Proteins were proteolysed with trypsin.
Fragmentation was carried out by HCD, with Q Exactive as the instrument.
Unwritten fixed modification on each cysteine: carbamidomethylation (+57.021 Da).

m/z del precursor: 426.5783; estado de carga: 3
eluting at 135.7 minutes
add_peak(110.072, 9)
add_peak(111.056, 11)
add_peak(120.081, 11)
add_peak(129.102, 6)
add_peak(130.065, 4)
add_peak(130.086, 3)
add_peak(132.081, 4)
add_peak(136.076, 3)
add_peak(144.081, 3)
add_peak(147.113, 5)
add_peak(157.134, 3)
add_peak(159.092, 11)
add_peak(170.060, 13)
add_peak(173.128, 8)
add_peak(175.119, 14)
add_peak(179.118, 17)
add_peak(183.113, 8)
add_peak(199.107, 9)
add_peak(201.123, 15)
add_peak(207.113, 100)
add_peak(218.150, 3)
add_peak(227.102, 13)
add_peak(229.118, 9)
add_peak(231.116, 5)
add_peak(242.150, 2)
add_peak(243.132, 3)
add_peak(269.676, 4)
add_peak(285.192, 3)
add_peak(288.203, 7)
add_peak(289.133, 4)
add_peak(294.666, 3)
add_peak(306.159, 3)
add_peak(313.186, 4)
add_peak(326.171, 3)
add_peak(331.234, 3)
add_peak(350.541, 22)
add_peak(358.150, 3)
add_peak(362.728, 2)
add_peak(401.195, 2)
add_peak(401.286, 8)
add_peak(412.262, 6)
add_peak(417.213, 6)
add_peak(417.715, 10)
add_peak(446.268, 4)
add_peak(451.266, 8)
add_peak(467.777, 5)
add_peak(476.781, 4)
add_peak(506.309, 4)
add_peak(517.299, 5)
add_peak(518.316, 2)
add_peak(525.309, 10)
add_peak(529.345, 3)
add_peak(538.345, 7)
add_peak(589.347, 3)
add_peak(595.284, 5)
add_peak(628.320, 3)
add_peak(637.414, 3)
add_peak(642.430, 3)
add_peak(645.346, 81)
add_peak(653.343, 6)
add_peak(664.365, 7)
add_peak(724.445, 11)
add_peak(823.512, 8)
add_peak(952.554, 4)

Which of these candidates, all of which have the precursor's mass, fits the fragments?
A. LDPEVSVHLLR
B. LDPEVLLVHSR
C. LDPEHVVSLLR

LDPEVSVHLLR, labeled A.

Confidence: 0.99
Fragment annotation:
110.072: Imm-H
175.119: y_1
201.123: a_2
229.118: b_2
269.676: y_4^2
288.203: y_2
326.171: b_3
350.541: y_9^3
362.728: y_6^2
401.286: y_3
412.262: y_7^2
467.777: y_8-H2O^2
476.781: y_8^2
525.309: y_9^2
538.345: y_4
637.414: y_5
724.445: y_6
823.512: y_7
952.554: y_8